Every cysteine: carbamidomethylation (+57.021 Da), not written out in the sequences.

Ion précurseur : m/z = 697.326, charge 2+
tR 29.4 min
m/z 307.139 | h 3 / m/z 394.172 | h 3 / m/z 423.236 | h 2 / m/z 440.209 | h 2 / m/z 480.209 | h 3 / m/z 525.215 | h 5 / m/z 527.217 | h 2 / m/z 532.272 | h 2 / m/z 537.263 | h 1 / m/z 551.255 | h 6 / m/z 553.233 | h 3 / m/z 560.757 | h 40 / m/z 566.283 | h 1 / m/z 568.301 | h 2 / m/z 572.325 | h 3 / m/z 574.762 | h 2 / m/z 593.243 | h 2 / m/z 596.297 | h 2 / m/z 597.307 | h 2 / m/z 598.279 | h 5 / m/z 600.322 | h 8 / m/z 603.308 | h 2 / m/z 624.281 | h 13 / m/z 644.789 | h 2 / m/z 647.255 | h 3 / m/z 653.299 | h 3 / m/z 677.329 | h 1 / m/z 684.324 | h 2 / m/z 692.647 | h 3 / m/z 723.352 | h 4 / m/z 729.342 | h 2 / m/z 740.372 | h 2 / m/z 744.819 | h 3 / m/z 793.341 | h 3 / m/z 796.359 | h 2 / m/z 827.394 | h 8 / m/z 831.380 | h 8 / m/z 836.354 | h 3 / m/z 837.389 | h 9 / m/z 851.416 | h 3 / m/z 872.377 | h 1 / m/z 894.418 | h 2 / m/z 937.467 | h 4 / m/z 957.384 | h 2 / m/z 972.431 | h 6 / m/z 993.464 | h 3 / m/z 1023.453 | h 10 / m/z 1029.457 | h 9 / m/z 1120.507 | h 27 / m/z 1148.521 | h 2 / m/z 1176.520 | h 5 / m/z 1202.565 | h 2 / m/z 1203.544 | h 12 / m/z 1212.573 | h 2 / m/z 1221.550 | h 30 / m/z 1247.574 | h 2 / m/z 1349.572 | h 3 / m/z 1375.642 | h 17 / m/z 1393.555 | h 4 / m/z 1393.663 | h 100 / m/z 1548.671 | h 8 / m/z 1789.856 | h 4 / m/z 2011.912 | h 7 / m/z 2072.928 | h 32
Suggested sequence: TATPGENVVMSCK
Certainty: near certain
Formula: C56H96N16O21S2
Theoretical neutral mass: 1392.6377 Da
Explained intensity: 34%
Cleavages seen: 9 of 12
Measured neutral mass: 1392.637 Da
Fragment ions:
y2: 307.14
y3: 394.17
y4: 525.22
y5: 624.28
y6: 723.35
y7: 837.39
y9: 1023.45
y10: 1120.51
y10^2+: 560.76
y11: 1221.55
y11-18: 1203.54
b9-18: 851.42
internal PGENVV: 596.30

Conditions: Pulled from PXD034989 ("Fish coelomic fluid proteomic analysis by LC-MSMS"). The protein sample was treated with trypsin for digestion. Data were collected on timsTOF Pro.